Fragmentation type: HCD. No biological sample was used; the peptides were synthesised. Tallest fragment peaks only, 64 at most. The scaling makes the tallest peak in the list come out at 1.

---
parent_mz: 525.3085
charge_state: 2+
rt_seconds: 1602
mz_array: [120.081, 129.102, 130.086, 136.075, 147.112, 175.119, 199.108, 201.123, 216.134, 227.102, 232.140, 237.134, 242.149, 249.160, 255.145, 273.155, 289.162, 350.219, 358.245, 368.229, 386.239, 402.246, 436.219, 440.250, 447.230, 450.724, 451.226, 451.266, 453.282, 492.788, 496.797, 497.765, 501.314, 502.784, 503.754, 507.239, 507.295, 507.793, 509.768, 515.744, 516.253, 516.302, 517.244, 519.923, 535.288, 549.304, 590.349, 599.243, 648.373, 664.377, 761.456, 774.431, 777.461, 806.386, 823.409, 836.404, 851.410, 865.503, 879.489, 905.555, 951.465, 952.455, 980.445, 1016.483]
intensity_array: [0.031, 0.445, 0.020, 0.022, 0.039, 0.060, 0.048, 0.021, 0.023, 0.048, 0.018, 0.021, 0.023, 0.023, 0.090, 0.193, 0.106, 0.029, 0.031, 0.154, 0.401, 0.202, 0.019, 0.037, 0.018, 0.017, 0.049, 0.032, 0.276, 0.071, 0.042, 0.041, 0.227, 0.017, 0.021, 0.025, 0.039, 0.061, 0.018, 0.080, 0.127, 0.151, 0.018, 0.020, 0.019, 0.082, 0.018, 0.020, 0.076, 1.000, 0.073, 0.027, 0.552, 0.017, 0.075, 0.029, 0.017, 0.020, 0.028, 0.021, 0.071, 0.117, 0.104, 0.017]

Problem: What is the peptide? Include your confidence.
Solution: GSKIYVLGGR
P(correct): 0.99

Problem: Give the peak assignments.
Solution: 664.377: y6; 777.461: y7; 386.239: b4; 453.282: y8^2; 501.314: y5; 402.246: y4; 273.155: b3; 368.229: b4-H2O; 516.302: precursor-H2O^2; 289.162: y3; 255.145: b3-H2O; 549.304: b5; 648.373: b6; 761.456: b7; 175.119: y1; 496.797: y9^2; 358.245: a4; 216.134: int. SK; 136.075: Imm-Y; 905.555: y8; 232.140: y2

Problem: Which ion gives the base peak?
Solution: You are looking at y6 at m/z 664.377, which corresponds to the last 6 residues (YVLGGR), charge 1+.

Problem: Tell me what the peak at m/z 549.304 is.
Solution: Ion b5 is the peak at m/z 549.304: the first 5 residues (GSKIY), charge 1+.

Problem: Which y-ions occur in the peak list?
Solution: y1, y2, y3, y4, y5, y6, y7, y8 and y9.